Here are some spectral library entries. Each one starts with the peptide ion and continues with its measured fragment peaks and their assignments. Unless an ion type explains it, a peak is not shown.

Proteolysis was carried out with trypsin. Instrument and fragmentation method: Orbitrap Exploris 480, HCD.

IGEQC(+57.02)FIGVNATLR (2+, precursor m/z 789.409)
120.0805 6 imm F
171.1125 6 b2
175.1187 10 y1
400.2183 100 a4
428.2129 6 b4
574.3317 13 y5
673.3993 6 y6
730.4200 46 y7
735.3120 6 b6
843.5043 22 y8
990.5747 18 y9
1150.6013 18 y10
Probability correct: 99%

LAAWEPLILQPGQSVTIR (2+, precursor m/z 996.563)
159.0917 23 imm W
175.1186 10 y1
185.1285 14 b2
211.1440 12 int PL
242.1498 8 int LQ
256.1650 14 b3
258.1239 10 int AW
324.2287 9 int PLI
414.2502 11 a4
442.2448 8 b4
458.2001 13 int AAWE
543.2952 9 a5
565.3702 12 int PLILQ
571.2867 22 b5
711.4230 11 y13²⁺
857.4821 84 y8
894.5055 10 b8
985.5417 38 y9
1098.6250 50 y10
1211.7097 13 y11
1421.8472 100 y13
Probability correct: 99%